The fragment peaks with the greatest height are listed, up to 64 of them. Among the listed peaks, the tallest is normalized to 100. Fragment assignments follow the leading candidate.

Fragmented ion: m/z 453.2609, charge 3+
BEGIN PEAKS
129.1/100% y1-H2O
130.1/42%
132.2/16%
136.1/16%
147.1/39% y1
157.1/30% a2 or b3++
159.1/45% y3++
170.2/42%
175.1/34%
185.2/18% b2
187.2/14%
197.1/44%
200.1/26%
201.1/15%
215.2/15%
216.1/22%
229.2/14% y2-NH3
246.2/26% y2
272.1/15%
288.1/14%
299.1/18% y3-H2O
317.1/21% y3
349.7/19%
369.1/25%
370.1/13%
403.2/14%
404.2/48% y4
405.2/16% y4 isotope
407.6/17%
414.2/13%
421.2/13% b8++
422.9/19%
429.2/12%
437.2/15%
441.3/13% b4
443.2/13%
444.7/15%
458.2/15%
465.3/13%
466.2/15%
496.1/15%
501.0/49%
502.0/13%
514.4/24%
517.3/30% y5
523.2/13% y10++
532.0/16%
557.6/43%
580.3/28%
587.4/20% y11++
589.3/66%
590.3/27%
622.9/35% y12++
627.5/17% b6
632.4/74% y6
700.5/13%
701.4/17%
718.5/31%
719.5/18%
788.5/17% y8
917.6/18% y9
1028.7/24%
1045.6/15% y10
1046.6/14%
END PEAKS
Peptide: IAKQEGVDLSAVK
P(correct): 99%
PTMs: none; Formula: C59H104N16O20; Error: -0.3 ppm; Explained intensity: 41%; Precursor neutral mass: 1356.761 Da; Stretches of unproven order: none

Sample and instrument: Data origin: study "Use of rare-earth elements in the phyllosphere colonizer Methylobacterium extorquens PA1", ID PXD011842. Organism(s): Methylorubrum extorquens PA1. Experimental condition: strain: PA1; material: bacterial cells; setting: in planta (Arabidopsis thaliana phyllosphere). Proteolysis: trypsin. MS2 spectra: HCD, acquired on Orbitrap Fusion. MS2 resolution: low (0.5 m/z tolerance).